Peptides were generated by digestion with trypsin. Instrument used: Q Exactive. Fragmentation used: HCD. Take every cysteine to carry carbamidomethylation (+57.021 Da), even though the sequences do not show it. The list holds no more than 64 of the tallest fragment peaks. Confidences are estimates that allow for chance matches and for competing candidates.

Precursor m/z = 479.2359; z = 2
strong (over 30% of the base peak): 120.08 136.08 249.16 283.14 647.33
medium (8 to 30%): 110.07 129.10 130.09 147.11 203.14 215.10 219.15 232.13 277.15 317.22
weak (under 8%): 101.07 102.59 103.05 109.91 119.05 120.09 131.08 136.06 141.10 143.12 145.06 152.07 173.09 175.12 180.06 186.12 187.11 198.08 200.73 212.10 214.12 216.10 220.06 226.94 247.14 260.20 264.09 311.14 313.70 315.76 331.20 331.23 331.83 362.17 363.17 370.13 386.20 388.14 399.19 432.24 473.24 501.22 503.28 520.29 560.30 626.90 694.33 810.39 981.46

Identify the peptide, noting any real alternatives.
FYSGADGLK
Confidence in the match: firm, 99%

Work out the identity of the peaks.
120.08  immonium F
136.08  immonium Y
283.14  a2
647.33  y7
147.11  y1
317.22  y3
129.10  y1-H2O
130.09  y1-NH3
260.20  y2
810.39  y8
432.24  y4
560.30  y6
503.28  y5
145.06  internal-SG
311.14  b2
216.10  internal-SGA

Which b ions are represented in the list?
b2.